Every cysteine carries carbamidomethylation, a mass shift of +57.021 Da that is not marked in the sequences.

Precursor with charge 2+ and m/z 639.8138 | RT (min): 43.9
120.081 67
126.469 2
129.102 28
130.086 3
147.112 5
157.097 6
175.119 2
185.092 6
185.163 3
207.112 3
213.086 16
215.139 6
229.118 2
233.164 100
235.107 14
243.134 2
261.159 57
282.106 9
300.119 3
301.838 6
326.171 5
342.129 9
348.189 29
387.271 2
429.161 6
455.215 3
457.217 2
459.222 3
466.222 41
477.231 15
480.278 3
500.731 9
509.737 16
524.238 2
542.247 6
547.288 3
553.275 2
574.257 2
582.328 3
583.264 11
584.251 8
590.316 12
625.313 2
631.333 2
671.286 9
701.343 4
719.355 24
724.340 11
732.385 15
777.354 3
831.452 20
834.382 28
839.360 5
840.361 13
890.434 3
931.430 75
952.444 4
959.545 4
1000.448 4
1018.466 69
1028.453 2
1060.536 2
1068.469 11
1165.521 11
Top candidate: LFSPDELESNK, 99%
Chemical formula: C56H87N13O21
Calculated mass: 1277.6139 Da
Mass error: -0.7 ppm
Explained intensity: 83%
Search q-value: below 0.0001
Protein's organism: Sordaria macrospora
Measured neutral mass: 1277.613 Da
Residues the ladder does not order: none
Marked peaks: 120.081 imm F; 129.102 y1-H2O+; 130.086 y1-NH3+; 147.112 y1+; 157.097 internal SP-CO; 185.092 internal SP; 207.112 internal FS-CO; 213.086 internal PD; 215.139 internal EL-CO; 233.164 a2+; 235.107 internal FS; 243.134 internal EL; 261.159 b2+; 282.106 internal SPD-H2O; 300.119 internal SPD; 342.129 internal PDE; 348.189 b3+; 429.161 internal SPDE; 455.215 internal PDEL; 457.217 y8-H2O++; 459.222 y4-H2O+; 466.222 y8++; 477.231 y4+; 500.731 y9-H2O++; 509.737 y9++; 574.257 y10-H2O++; 583.264 y10++; 584.251 internal PDELE; 590.316 y5+; 671.286 internal PDELES; 701.343 y6-H2O+; 719.355 y6+; 834.382 y7+; 931.430 b8+; 1000.448 b9-H2O+; 1018.466 b9+; 1165.521 y10+
Another precursor seems to contribute: DGFKVTEDLVR, charge 2, m/z 639.84; its peaks: 175.119 y1+; 387.271 y3+; 547.288 b5+; 732.385 y6+; 831.452 y7+; 959.545 y8+

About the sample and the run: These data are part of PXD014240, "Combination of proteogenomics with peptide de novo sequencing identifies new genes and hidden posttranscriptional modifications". Sample from Sordaria macrospora. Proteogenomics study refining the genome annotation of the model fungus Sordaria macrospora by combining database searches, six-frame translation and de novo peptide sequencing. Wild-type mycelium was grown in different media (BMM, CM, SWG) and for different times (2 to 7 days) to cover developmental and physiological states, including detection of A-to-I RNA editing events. Experimental condition: strain: R19027 (wild type); genotype: wild type; genome: PRJNA391581; material: mycelium; time: 7 days; medium: BMM liquid medium; method: trypsin digestion, pH 8. Digest: trypsin.